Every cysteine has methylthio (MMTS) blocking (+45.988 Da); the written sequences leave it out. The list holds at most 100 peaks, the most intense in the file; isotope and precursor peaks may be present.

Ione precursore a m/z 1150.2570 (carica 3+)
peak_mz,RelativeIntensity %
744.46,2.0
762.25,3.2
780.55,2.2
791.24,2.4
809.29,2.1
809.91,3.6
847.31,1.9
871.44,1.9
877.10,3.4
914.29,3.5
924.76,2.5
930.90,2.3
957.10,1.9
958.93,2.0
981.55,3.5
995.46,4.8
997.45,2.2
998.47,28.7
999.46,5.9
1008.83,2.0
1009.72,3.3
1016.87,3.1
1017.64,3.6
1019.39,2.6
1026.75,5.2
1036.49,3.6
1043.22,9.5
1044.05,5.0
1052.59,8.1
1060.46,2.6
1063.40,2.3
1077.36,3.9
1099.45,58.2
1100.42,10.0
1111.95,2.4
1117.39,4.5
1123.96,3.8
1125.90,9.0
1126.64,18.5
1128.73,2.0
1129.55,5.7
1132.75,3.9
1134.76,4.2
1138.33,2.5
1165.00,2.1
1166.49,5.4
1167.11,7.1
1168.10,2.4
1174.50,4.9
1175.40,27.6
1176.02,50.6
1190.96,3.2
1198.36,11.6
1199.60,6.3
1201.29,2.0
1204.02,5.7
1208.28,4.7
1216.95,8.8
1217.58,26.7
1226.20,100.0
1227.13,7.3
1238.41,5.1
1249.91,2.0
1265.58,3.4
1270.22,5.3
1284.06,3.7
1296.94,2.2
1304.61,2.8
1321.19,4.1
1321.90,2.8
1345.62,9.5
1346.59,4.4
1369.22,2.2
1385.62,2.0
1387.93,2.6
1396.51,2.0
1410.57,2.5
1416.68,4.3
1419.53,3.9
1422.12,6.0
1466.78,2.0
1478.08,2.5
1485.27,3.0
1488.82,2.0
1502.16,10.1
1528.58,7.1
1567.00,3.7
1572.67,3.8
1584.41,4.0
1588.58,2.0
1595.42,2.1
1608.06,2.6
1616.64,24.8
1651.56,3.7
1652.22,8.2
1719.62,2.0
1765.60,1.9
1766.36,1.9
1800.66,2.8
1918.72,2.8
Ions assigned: 998.47 y10; 1099.45 y11; 1345.62 y13; 1416.68 y14; 1572.67 y16; 809.29 b8; 1036.49 b10; 1616.64 b16; 1016.87 b20++; 1052.59 b21++; 1125.90 b22++; 1176.02 b23++; 1226.20 b24++; 1466.78 b29++; 1502.16 b30++; 1652.22 b33++; 1019.39 b10-NH3; 1216.95 b24-H2O++; 999.46 y10 13C; 1100.42 y11 13C; 1346.59 y13 13C
Leading candidate: HPVGISAFNISYSDAGLFGVAFVTPGQQAAEVAK - 99%
Modified residues: none; Theoretical neutral mass: 3447.7463 Da; Precursor error: +0.8 ppm; Backbone bonds with an ion: 12 of 33

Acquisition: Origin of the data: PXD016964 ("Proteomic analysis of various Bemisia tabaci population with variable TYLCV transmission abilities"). Origin (species): Bemisia tabaci. Recorded for this sample: material: whole adult insects; medium: cotton seedlings. The enzyme used for digestion was trypsin. Source instrument: LTQ Orbitrap Velos. The fragment scans are low resolution (about ±0.5 m/z).